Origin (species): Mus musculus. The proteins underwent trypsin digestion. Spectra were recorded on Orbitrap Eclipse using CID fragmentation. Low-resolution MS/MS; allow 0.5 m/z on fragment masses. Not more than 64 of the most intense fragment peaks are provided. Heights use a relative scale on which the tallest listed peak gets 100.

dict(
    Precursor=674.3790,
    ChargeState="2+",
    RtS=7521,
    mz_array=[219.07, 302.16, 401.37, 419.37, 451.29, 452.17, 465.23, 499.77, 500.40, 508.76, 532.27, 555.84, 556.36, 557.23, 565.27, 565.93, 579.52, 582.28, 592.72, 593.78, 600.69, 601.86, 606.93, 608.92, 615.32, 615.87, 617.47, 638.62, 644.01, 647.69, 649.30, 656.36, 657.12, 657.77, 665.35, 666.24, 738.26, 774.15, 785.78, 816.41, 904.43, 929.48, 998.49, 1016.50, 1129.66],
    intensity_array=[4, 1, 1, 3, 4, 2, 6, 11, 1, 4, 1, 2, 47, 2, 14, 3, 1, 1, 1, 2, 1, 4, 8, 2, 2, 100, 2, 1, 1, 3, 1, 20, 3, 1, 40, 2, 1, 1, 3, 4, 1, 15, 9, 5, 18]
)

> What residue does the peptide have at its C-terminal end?
V, that is, valine.

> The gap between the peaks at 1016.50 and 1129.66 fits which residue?
The gap comes to 113.16. The residue that fits is leucine or isoleucine (L/I), residue mass 113.08.

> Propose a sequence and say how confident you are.
- (tmtpro)-YNSFISLTV - 99%

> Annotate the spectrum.
y2 = 219.07 | y4 = 419.37 | b2-NH3 = 565.27 | precursor-H2O 2+ = 665.35 | b4 = 816.41 | b5 = 929.48 | b6-H2O = 998.49 | b6 = 1016.50 | b7 = 1129.66